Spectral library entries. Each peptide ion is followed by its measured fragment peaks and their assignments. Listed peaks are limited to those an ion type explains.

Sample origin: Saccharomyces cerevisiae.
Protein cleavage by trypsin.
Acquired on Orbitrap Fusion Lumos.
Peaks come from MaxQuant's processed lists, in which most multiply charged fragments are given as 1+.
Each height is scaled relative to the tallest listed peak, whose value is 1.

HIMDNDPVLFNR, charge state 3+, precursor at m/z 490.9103
mz:197.129, abundance:0.08, annotation:int. PV
mz:223.156, abundance:0.17, annotation:a2+
mz:251.151, abundance:0.23, annotation:b2+
mz:262.119, abundance:0.05, annotation:int. FN
mz:272.136, abundance:0.08, annotation:y2-NH3+
mz:289.162, abundance:0.05, annotation:y2+
mz:310.213, abundance:0.05, annotation:int. PVL
mz:363.649, abundance:0.03, annotation:b6++
mz:364.181, abundance:0.10, annotation:b3-H2O+
mz:382.192, abundance:0.08, annotation:b3+
mz:419.205, abundance:0.05, annotation:y3-NH3+
mz:436.231, abundance:0.37, annotation:y3+
mz:497.218, abundance:0.12, annotation:b4+
mz:532.289, abundance:0.04, annotation:y4-NH3+
mz:549.315, abundance:1.00, annotation:y4+
mz:583.267, abundance:0.02, annotation:b10-NH3++
mz:611.261, abundance:0.17, annotation:b5+
mz:648.384, abundance:0.28, annotation:y5+
mz:708.278, abundance:0.05, annotation:b6-H2O+
mz:709.263, abundance:0.08, annotation:b6-NH3+
mz:726.288, abundance:0.81, annotation:b6+
mz:745.437, abundance:0.39, annotation:y6+
mz:823.341, abundance:0.14, annotation:b7+
mz:922.409, abundance:0.09, annotation:b8+
How sure: almost certain, 99%

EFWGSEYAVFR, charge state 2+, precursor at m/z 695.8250
mz:244.108, abundance:0.03, annotation:int. WG
mz:249.123, abundance:0.25, annotation:a2+
mz:259.107, abundance:0.05, annotation:b2-H2O+
mz:277.117, abundance:0.09, annotation:b2+
mz:304.177, abundance:0.09, annotation:y2-H2O+
mz:305.161, abundance:0.03, annotation:y2-NH3+
mz:322.187, abundance:0.18, annotation:y2+
mz:421.257, abundance:0.06, annotation:y3+
mz:445.187, abundance:0.05, annotation:b3-H2O+
mz:492.293, abundance:0.13, annotation:y4+
mz:502.209, abundance:0.07, annotation:b4-H2O+
mz:520.219, abundance:0.04, annotation:b4+
mz:549.255, abundance:0.04, annotation:y9-NH3++
mz:655.357, abundance:0.27, annotation:y5+
mz:784.399, abundance:0.14, annotation:y6+
mz:871.431, abundance:0.32, annotation:y7+
mz:910.442, abundance:0.06, annotation:y8-H2O+
mz:928.453, abundance:1.00, annotation:y8+
mz:1096.521, abundance:0.02, annotation:y9-H2O+
mz:1114.532, abundance:0.48, annotation:y9+
How sure: almost certain, 99%

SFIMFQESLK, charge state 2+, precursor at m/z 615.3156
mz:201.124, abundance:0.04, annotation:int. SL
mz:207.113, abundance:0.84, annotation:a2+
mz:217.137, abundance:0.10, annotation:int. IM-CO
mz:230.114, abundance:0.02, annotation:int. QE-CO
mz:235.108, abundance:0.48, annotation:b2+
mz:245.132, abundance:0.06, annotation:int. IM
mz:258.109, abundance:0.05, annotation:int. QE
mz:260.197, abundance:0.03, annotation:y2+
mz:276.135, abundance:0.04, annotation:int. FQ
mz:347.229, abundance:0.10, annotation:y3+
mz:348.193, abundance:0.15, annotation:b3+
mz:405.180, abundance:0.04, annotation:int. FQE
mz:458.262, abundance:0.03, annotation:y4-H2O+
mz:476.272, abundance:0.07, annotation:y4+
mz:492.210, abundance:0.03, annotation:int. FQES
mz:536.216, abundance:0.03, annotation:int. MFQE
mz:587.301, abundance:0.05, annotation:y5-NH3+
mz:604.331, abundance:0.12, annotation:y5+
mz:751.400, abundance:0.66, annotation:y6+
mz:882.440, abundance:1.00, annotation:y7+
mz:995.525, abundance:0.64, annotation:y8+
How sure: almost certain, 99%